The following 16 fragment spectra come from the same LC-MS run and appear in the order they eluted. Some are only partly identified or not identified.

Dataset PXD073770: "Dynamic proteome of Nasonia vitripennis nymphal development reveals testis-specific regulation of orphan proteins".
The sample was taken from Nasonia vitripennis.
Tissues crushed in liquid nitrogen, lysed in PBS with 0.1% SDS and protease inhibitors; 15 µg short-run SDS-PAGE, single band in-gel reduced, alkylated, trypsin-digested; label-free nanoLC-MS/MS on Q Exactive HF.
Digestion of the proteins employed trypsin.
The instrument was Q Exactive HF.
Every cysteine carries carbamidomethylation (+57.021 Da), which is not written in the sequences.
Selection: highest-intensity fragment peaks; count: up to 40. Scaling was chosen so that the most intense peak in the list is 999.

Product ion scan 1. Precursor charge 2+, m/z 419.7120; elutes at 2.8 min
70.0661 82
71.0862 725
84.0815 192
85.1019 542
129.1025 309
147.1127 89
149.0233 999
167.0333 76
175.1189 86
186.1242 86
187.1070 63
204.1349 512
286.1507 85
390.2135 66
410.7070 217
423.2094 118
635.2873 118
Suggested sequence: ERHPDGK
P(correct): 98%
Close rivals: none close
Assigned peaks:
ion	m/z
y1 +K	147.1127
y2 +G	204.1349
b2 +ER	286.1507
b3 +H	423.2094
b5 +PD	635.2873
y1-H2O	129.1025
y2-H2O	186.1242
y2-NH3	187.1070
precursor-H2O(2+)	410.7070
imm P	70.0661
imm K-NH3	84.0815

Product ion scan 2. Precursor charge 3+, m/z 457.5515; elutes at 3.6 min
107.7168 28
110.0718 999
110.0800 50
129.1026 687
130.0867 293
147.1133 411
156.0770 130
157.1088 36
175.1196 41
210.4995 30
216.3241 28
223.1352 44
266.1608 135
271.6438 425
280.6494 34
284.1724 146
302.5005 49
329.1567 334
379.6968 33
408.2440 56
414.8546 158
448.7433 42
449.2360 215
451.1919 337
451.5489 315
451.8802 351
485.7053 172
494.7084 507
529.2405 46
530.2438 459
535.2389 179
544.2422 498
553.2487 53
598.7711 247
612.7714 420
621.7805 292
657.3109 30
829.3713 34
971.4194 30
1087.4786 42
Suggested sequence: RRNDDEDSVHK
P(correct): 99%
Close rivals: none close
Assigned peaks:
ion	m/z
y1 +K	147.1133
y2 +H	284.1724
y7	829.3713
b2(2+) +RR	157.1088
b4(2+) +ND	271.6438
b5 +D	657.3109
b5(2+)	329.1567
b7(2+) +ED	451.1919
b8(2+) +S	494.7084
b9 +V	1087.4786
b9(2+)	544.2422
b10(2+) +H	612.7714
y1-H2O	129.1026
y1-NH3	130.0867
y2-H2O	266.1608
y10-H2O(2+)	598.7711
b8-H2O(2+)	485.7053
b9-H2O(2+)	535.2389
precursor-H2O(3+)	451.5489
precursor-NH3(3+)	451.8802
imm H	110.0718

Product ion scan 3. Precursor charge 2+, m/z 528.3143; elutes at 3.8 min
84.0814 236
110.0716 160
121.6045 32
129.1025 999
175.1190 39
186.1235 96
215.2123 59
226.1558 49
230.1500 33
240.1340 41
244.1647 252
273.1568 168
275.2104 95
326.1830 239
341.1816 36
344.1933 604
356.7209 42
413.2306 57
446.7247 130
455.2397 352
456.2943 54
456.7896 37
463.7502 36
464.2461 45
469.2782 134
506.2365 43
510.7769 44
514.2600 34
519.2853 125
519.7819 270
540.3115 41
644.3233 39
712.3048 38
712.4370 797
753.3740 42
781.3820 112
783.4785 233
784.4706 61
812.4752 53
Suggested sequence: SGKAPAATKPK
P(correct): 90%
Close rivals: none close
Assigned peaks:
ion	m/z
y2 +PK	244.1647
y7	712.4370
y7(2+)	356.7209
y8 +A	783.4785
y9(2+) +K	456.2943
b3 +SGK	273.1568
b4 +A	344.1933
b9	812.4752
y1-H2O	129.1025
y2-H2O	226.1558
b4-H2O	326.1830
a9	784.4706
internal-GK	186.1235
internal-TK	230.1500
internal-APA	240.1340
internal-PAAT	341.1816
internal-PAATK	469.2782
imm K-NH3	84.0814

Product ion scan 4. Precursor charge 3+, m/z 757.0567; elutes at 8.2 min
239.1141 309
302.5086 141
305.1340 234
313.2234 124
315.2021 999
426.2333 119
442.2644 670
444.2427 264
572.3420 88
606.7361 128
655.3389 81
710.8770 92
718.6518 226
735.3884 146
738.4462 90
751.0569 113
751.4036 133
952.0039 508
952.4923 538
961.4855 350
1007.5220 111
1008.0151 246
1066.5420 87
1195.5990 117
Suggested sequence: HTQPQEKPKPHPEPQHTPR
P(correct): 90%
Close rivals: none close
Assigned peaks:
ion	m/z
y6	735.3884
y8 +PE	961.4855
y10 +PH	1195.5990
y12(2+) +PK	710.8770
y16(2+)	952.0039
b2 +HT	239.1141
y17-NH3(2+)	1007.5220
precursor-H2O(3+)	751.0569
y17-NH3(2+) M+1	1008.0151

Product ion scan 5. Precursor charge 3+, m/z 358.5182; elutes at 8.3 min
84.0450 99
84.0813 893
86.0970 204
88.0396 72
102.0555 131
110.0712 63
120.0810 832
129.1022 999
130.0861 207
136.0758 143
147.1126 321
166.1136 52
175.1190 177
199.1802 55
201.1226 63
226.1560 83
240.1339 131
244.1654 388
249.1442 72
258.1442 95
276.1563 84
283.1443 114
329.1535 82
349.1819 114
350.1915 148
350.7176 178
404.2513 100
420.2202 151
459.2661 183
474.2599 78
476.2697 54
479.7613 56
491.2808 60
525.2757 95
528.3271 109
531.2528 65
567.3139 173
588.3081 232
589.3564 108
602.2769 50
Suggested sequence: DGRPVEASSR
P(correct): 90%
Close rivals: none close
Assigned peaks:
ion	m/z
y1 +R	175.1190
y3 +SS	349.1819
y4 +A	420.2202
y9(2+)	479.7613
b3 +DGR	329.1535
b5 +PV	525.2757
y5-H2O	531.2528
a1	88.0396
imm E-H2O	84.0450
imm E	102.0555

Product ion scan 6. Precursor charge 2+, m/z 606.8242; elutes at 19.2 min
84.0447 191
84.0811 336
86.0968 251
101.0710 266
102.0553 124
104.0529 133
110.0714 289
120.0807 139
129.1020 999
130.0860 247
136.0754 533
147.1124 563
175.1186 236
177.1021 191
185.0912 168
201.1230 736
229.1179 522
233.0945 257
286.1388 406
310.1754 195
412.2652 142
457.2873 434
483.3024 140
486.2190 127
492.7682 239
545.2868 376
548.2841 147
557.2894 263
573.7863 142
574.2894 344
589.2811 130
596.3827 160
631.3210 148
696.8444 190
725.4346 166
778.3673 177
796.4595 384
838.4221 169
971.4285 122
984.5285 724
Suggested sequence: VEGMAELAHKK
P(correct): 99%
Close rivals: none close
Assigned peaks:
ion	m/z
y1 +K	147.1124
y3 +HK	412.2652
y4 +A	483.3024
y5 +L	596.3827
y6 +E	725.4346
y7 +A	796.4595
y9 +GM	984.5285
y9(2+)	492.7682
y10(2+) +E	557.2894
b2 +VE	229.1179
b3 +G	286.1388
y1-H2O	129.1020
y1-NH3	130.0860
y10-H2O(2+)	548.2841
a2	201.1230
imm E-H2O	84.0447
imm K-NH3	84.0811
imm L/I	86.0968
imm E	102.0553
imm M	104.0529
imm H	110.0714

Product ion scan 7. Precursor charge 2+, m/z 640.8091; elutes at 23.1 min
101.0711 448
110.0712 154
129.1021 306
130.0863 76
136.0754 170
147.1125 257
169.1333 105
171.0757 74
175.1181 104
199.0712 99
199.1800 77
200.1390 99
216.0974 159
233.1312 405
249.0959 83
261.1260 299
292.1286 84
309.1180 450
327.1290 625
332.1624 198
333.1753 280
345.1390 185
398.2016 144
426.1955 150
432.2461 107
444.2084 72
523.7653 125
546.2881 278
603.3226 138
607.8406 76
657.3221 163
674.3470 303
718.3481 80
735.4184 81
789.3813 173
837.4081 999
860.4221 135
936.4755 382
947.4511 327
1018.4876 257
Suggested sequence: ESQVYQNVGEK
P(correct): 99%
Close rivals: none close
Assigned peaks:
ion	m/z
y1 +K	147.1125
y3 +GE	333.1753
y4 +V	432.2461
y5 +N	546.2881
y6 +Q	674.3470
y7 +Y	837.4081
y8 +V	936.4755
b3 +ESQ	345.1390
b4 +V	444.2084
y1-H2O	129.1021
y1-NH3	130.0863
y6-NH3	657.3221
y9-H2O(2+)	523.7653
b2-H2O	199.0712
b3-H2O	327.1290
b4-H2O	426.1955
internal-SQ	216.0974
internal-YQ	292.1286
imm Q	101.0711
imm Y	136.0754
Likely co-fragmented peptide: M[+15.9949]LASAADSQVGGR (2+, m/z 639.81): y1 175.1181, b2 261.1260, b3 332.1624, y6 603.3226, y7 718.3481, y8 789.3813, y9 860.4221, y10 947.4511, y11 1018.4876

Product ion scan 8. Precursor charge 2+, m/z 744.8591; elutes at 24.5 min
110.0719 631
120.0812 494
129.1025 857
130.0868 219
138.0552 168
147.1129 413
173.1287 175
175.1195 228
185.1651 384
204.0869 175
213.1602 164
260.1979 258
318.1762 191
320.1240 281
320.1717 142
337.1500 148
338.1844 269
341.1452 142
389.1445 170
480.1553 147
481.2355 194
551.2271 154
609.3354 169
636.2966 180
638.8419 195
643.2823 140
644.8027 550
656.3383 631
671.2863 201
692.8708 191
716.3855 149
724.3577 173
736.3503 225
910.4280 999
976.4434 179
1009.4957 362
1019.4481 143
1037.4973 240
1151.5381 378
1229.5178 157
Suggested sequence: SIHNSSNCSLELK
P(correct): 90%
Close rivals: none close
Assigned peaks:
ion	m/z
y1 +K	147.1129
y2 +L	260.1979
y9	1037.4973
y10 +N	1151.5381
y11(2+) +H	644.8027
b3 +SIH	338.1844
b11	1229.5178
y1-H2O	129.1025
y1-NH3	130.0868
y11-NH3(2+)	636.2966
b3-H2O	320.1717
a2	173.1287
precursor-NH3(2+)	736.3503
imm H	110.0719
Likely co-fragmented peptide: FGDCVGEDKYGNK (2+, m/z 744.83): y3 318.1762, b3 320.1240, b4 480.1553, y5 609.3354, y8 910.4280, y9 1009.4957

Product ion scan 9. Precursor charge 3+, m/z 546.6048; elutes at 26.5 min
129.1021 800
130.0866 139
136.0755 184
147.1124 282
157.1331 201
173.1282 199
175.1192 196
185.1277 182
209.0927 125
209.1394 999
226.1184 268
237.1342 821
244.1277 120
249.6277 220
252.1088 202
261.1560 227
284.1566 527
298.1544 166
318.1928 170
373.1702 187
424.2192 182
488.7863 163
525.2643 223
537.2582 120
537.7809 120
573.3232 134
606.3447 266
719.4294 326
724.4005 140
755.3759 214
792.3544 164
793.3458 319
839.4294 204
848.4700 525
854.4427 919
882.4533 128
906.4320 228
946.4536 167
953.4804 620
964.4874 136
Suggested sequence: M[+15.9949]PRPPPPEM[+15.9949]PESLK
P(correct): 90%
Close rivals: none close
Assigned peaks:
ion	m/z
y1 +K	147.1124
y5	573.3232
y8 +PEM[+15.9949]	946.4536
b4(2+)	249.6277
b5(2+) +P	298.1544
y1-H2O	129.1021
y1-NH3	130.0866
y8-CH4SO	882.4533
Likely co-fragmented peptide: HVVMVTYGGK (2+, m/z 545.79): b2 237.1342, y3 261.1560, y4 424.2192, y5 525.2643, y7 755.3759, y8 854.4427

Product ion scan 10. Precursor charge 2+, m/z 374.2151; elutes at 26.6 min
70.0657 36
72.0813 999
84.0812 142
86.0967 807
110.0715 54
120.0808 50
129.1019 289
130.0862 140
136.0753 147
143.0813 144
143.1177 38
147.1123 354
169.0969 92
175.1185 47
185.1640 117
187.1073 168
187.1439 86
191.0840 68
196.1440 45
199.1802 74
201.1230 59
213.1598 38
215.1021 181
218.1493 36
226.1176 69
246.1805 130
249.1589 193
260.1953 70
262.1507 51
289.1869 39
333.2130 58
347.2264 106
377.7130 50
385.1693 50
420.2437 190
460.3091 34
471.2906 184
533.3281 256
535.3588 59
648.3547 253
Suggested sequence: VDISSVK
P(correct): 99%
Close rivals: none close
Assigned peaks:
ion	m/z
y1 +K	147.1123
y2 +V	246.1805
y3 +S	333.2130
y4 +S	420.2437
y5 +I	533.3281
y6 +D	648.3547
b2 +VD	215.1021
y1-H2O	129.1019
y1-NH3	130.0862
a2	187.1073
internal-IS	201.1230
imm V	72.0813
imm K-NH3	84.0812
imm L/I	86.0967

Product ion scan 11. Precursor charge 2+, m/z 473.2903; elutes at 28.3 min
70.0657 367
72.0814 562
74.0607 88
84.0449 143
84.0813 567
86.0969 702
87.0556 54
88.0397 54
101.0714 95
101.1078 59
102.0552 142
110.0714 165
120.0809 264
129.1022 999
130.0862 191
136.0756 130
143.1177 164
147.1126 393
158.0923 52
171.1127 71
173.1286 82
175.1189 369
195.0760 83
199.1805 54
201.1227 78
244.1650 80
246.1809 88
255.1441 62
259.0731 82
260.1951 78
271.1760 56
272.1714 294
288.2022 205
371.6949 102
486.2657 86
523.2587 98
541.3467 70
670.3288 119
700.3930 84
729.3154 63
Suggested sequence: RLTDLTVK
P(correct): 90%
Close rivals: none close
Assigned peaks:
ion	m/z
y1 +K	147.1126
y2 +V	246.1809
b4	486.2657
b6 +LT	700.3930
y1-H2O	129.1022
y1-NH3	130.0862
imm V	72.0814
imm T	74.0607
imm K-NH3	84.0813
imm L/I	86.0969
imm D	88.0397
imm K	101.1078

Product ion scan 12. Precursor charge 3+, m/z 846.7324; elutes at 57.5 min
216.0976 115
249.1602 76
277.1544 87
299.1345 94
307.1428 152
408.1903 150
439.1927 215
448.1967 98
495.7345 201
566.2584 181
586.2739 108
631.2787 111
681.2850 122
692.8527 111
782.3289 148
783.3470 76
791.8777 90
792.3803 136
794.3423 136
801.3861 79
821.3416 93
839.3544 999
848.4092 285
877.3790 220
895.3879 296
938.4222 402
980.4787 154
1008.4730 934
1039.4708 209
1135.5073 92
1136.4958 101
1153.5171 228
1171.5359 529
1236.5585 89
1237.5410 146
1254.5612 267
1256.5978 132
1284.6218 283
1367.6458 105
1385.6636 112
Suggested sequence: RSDTGNYTIYLTNTVGTDSATCK
P(correct): 99%
Close rivals: none close
Assigned peaks:
ion	m/z
y2 +CK	307.1428
y3 +T	408.1903
y5 +SA	566.2584
y6 +D	681.2850
y7 +T	782.3289
y8 +G	839.3544
y9 +V	938.4222
y10 +T	1039.4708
y11 +N	1153.5171
y12 +T	1254.5612
y13 +L	1367.6458
b6	631.2787
b7 +Y	794.3423
b8 +T	895.3879
b8(2+)	448.1967
b9 +I	1008.4730
b10 +Y	1171.5359
b10(2+)	586.2739
b11 +L	1284.6218
b12 +T	1385.6636
y8-H2O	821.3416
y11-H2O	1135.5073
y11-NH3	1136.4958
y12-H2O	1236.5585
y12-NH3	1237.5410
b8-H2O	877.3790
b8-H2O(2+)	439.1927
b9-H2O(2+)	495.7345
b14-H2O(2+)	791.8777
a9	980.4787
internal-TN	216.0976
internal-IY-CO	249.1602
internal-IY	277.1544
b14-H2O(2+) M+1	792.3803

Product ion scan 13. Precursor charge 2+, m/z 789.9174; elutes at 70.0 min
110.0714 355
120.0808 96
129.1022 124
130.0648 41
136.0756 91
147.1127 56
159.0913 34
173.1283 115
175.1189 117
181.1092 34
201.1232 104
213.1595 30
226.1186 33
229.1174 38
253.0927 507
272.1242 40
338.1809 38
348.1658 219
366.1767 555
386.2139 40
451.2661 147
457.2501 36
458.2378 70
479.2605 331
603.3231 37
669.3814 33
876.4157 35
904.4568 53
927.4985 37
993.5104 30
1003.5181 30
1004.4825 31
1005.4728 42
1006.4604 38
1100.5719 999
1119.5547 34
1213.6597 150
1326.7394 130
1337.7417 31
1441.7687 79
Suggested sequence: HDIIPVATEEWIR
P(correct): 99%
Close rivals: none close
Assigned peaks:
ion	m/z
y1 +R	175.1189
y4 +EWI	603.3231
y7 +ATE	904.4568
y8 +V	1003.5181
y9 +P	1100.5719
y10 +I	1213.6597
y11 +I	1326.7394
y12 +D	1441.7687
b2 +HD	253.0927
b3 +I	366.1767
b4 +I	479.2605
y3-NH3	457.2501
b3-H2O	348.1658
a3	338.1809
a4	451.2661
internal-DI-CO	201.1232
internal-DI	229.1174
imm H	110.0714
imm W	159.0913

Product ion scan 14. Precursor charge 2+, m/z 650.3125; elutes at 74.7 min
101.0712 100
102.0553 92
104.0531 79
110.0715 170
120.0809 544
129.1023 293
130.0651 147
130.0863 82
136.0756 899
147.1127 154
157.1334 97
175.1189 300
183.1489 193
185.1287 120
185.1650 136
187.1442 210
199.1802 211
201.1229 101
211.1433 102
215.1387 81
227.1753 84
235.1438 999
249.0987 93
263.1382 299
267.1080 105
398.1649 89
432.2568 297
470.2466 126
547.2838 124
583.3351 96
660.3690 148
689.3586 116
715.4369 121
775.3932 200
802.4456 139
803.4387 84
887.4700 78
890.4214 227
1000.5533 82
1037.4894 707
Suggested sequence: YVFDDLDGLSR
P(correct): 99%
Close rivals: none close
Assigned peaks:
ion	m/z
y1 +R	175.1189
y4 +GLS	432.2568
y5 +D	547.2838
y6 +L	660.3690
y7 +D	775.3932
y8 +D	890.4214
y9 +F	1037.4894
b2 +YV	263.1382
a2	235.1438
internal-LS	201.1229
imm F	120.0809
imm Y	136.0756

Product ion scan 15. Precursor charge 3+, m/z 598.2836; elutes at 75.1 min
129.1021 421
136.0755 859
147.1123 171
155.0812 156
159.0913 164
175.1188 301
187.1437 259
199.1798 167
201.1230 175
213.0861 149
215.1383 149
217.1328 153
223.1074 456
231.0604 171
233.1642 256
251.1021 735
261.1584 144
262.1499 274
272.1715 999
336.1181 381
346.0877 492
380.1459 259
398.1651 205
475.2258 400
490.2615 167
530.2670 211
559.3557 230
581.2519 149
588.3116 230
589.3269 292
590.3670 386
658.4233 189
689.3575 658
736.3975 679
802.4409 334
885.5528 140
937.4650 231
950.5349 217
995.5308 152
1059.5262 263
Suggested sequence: YGDLGPMPDVVHAFM[+15.9949]K
P(correct): 60%
Close rivals: another sequence or form 40%
Assigned peaks:
ion	m/z
y1 +K	147.1123
y9	1059.5262
y9(2+)	530.2670
b3 +YGD	336.1181
y1-H2O	129.1021
y9-CH4SO	995.5308
imm Y	136.0755

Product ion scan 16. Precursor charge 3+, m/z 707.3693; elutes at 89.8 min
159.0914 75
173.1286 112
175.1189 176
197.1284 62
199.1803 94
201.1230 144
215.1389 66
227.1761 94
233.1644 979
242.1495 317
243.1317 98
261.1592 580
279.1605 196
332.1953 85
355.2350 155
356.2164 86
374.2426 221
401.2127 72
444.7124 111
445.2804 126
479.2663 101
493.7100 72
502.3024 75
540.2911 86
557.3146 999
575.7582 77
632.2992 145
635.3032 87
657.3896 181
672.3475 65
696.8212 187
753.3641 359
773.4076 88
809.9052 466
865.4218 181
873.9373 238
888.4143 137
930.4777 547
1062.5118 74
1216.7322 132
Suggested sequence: FILQLLELFDSEDPRER
P(correct): 99%
Close rivals: none close
Assigned peaks:
ion	m/z
y1 +R	175.1189
y4 +PRE	557.3146
y4(2+)	279.1605
y5 +D	672.3475
y7 +SE	888.4143
y7(2+)	444.7124
y9(2+) +FD	575.7582
y10(2+) +L	632.2992
y11(2+) +E	696.8212
y12(2+) +L	753.3641
y13(2+) +L	809.9052
y14(2+) +Q	873.9373
y15(2+) +L	930.4777
b2 +FI	261.1592
b3 +L	374.2426
b4 +Q	502.3024
y4-NH3	540.2911
y8-NH3(2+)	493.7100
y14-NH3(2+)	865.4218
a2	233.1644
internal-IL-CO	199.1803
internal-LE-CO	215.1389
internal-IL	227.1761
internal-LQ	242.1495
internal-LE	243.1317
internal-ILQ	355.2350
internal-LLE	356.2164